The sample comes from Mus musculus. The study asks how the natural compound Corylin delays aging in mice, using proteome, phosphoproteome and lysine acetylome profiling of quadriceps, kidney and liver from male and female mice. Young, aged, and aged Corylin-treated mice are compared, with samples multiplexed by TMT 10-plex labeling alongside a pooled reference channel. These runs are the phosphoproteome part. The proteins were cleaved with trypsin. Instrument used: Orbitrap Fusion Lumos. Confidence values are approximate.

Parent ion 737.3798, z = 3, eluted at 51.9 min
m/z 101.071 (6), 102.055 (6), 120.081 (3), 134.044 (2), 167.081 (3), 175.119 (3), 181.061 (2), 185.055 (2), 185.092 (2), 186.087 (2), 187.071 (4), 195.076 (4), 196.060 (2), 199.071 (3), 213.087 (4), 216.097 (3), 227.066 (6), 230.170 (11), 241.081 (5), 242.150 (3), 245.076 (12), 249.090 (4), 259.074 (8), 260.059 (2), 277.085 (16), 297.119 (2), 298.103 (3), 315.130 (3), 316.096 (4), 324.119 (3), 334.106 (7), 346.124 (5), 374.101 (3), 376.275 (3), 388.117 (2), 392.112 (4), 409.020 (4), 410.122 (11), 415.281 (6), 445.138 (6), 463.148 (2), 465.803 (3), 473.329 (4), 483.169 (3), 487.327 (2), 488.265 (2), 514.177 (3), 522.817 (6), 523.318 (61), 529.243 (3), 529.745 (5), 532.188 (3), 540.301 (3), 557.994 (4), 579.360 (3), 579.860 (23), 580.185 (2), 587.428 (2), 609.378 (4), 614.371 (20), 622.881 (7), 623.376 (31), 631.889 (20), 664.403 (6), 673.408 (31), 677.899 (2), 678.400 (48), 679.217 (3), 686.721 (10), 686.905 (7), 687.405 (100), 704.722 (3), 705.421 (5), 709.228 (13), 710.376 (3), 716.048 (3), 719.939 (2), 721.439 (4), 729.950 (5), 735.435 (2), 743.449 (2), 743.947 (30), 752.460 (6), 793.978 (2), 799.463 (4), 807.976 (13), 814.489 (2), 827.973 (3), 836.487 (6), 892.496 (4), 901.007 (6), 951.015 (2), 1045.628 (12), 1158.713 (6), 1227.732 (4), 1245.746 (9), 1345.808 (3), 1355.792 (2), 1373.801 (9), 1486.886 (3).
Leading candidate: (tmt)-K(tmt)LETDISQIQGEM(ox)ED
How sure: confident
Chemical formula: C87[13C]8H158N20[15N]2O35S
Mass error: -0.6 ppm
Explained intensity: 69%
Bonds covered: 12 of 14
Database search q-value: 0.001
Neutral mass: 2209.118 Da
Cleavage: one end was not made by the enzyme
Residues the ladder does not order: L2-E3, M13-E14
Identified fragments:
* 101.071 = imm. Q
* 102.055 = imm. E
* 134.044 = y1
* 186.087 = QG internal
* 187.071 = GE internal
* 216.097 = SQ internal
* 230.170 = tag ion
* 242.150 = QI internal
* 245.076 = y2-H2O
* 249.090 = EM(ox)-CO internal
* 259.074 = EM(ox)-H2O internal
* 277.085 = EM(ox) internal
* 297.119 = QGE-H2O internal
* 315.130 = QGE internal
* 316.096 = GEM(ox)-H2O internal
* 334.106 = GEM(ox) internal
* 346.124 = y3-CH4SO
* 392.112 = y3-H2O
* 410.122 = y3
* 415.281 = b3++
* 463.148 = GEM(ox)E internal
* 465.803 = b4++
* 523.318 = b5++
* 532.188 = y5-CH4SO
* 579.860 = b6++
* 587.428 = b1
* 614.371 = b7-H2O++
* 623.376 = b7++
* 678.400 = b8-H2O++
* 687.405 = b8++
* 716.048 = prec-CH4SO+++
* 735.435 = b9-NH3++
* 743.947 = b9++
* 799.463 = b10-NH3++
* 807.976 = b10++
* 827.973 = b11-NH3++
* 836.487 = b11++
* 892.496 = b12-NH3++
* 901.007 = b12++
* 1045.628 = b5
* 1158.713 = b6
* 1227.732 = b7-H2O
* 1245.746 = b7
* 1345.808 = a8
* 1355.792 = b8-H2O
* 1373.801 = b8
* 1486.886 = b9